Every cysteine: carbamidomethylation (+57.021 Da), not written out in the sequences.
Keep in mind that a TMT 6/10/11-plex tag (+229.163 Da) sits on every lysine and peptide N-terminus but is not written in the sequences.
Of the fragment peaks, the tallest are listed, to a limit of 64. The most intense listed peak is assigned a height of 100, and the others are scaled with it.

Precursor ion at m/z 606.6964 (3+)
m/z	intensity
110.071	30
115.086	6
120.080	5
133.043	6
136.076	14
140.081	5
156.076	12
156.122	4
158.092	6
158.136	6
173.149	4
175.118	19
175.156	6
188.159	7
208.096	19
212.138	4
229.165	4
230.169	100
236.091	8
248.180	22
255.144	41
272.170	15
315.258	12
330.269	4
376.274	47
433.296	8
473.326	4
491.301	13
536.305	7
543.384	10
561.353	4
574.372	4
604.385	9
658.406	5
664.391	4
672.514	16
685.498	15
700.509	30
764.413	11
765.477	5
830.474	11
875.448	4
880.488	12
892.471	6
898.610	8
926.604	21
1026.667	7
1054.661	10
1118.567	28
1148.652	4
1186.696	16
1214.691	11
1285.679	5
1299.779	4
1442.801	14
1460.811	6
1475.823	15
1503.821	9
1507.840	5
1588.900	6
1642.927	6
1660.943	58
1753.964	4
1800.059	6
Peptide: IKPEQCLDK, secure, 99%
PTMs: only the fixed ones; Chemical formula: C72[13C]12H143N16[15N]3O22S; Precursor mass error: -0.9 ppm; Backbone bonds with an ion: 7 of 8; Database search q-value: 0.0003; Organism: Nematostella vectensis; Observed mass: 1817.067 Da; Order not shown by the fragments: P3-E4
Fragment assignments:
110.071	30	unknown
115.086	6	unknown
120.080	5	unknown
133.043	6	imm C(cam)
136.076	14	unknown
140.081	5	unknown
156.076	12	unknown
156.122	4	unknown
158.092	6	unknown
158.136	6	unknown
173.149	4	unknown
175.118	19	unknown
175.156	6	unknown
188.159	7	unknown
208.096	19	unknown
212.138	4	unknown
229.165	4	unknown
230.169	100	tag ion
236.091	8	unknown
248.180	22	unknown
255.144	41	unknown
272.170	15	unknown
315.258	12	a1
330.269	4	unknown
376.274	47	y1
433.296	8	unknown
473.326	4	unknown
491.301	13	y2
536.305	7	unknown
543.384	10	unknown
561.353	4	unknown
574.372	4	unknown
604.385	9	y3
658.406	5	unknown
664.391	4	b7²⁺
672.514	16	a2
685.498	15	unknown
700.509	30	b2
764.413	11	y4
765.477	5	unknown
830.474	11	unknown
875.448	4	y5-NH3
880.488	12	unknown
892.471	6	y5
898.610	8	a4
926.604	21	b4
1026.667	7	a5
1054.661	10	b5
1118.567	28	y7
1148.652	4	unknown
1186.696	16	a6
1214.691	11	b6
1285.679	5	unknown
1299.779	4	unknown
1442.801	14	b8
1460.811	6	unknown
1475.823	15	y8
1503.821	9	unknown
1507.840	5	unknown
1588.900	6	unknown
1642.927	6	unknown
1660.943	58	unknown
1753.964	4	unknown
1800.059	6	unknown

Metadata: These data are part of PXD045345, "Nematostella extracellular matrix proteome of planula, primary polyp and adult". The sample material stems from Nematostella vectensis. Mesoglea decellularized with N-lauryl-sarcosinate and water washes; proteins solubilized in 1 M DTT at 90 °C, TCA precipitated, SP3 trypsin digestion, TMT10plex labelling pooled as TMT9plex, offline high pH RP fractionation, LC-MS/MS on Q Exactive. Experimental condition: material: decellularized mesoglea (extracellular matrix). Protein cleavage by trypsin. Data acquired on Q Exactive.